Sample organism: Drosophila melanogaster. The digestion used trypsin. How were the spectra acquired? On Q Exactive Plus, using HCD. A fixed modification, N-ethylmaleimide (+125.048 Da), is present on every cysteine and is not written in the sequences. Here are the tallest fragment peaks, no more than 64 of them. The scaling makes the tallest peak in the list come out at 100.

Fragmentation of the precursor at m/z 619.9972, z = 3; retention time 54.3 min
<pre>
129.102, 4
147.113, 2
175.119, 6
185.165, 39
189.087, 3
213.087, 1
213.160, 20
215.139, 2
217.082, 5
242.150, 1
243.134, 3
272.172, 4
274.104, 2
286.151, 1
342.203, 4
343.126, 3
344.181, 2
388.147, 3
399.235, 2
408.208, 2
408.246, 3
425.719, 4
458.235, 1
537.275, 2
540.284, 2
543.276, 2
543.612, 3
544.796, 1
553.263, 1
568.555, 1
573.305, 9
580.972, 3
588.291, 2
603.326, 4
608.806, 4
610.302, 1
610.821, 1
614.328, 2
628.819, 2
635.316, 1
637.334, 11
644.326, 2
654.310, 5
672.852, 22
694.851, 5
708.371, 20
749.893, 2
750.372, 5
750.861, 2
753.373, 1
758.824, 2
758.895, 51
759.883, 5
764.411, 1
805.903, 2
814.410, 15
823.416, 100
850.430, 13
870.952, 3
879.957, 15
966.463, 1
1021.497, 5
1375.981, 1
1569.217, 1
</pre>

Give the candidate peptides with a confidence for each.
VLETAAQGASDRENLRK 99%

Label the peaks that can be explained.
{"y1-18": 129.102, "y1": 147.113, "a2": 185.165, "b2": 213.160, "LE-28 internal": 215.139, "LE internal": 243.134, "ASD internal": 274.104, "RE internal": 286.151, "b3": 342.203, "LET internal": 344.181, "y6^2": 408.246, "y9^2": 544.796, "y10^2": 573.305, "y11-17^2": 628.819, "y11^2": 637.334, "y12^2": 672.852, "y13^2": 708.371, "y14-18^2": 749.893, "b8-17": 753.373, "y14^2": 758.895, "y15-18^2": 814.410, "y15^2": 823.416, "y16-18^2": 870.952, "y16^2": 879.957}

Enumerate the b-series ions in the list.
b2 and b3.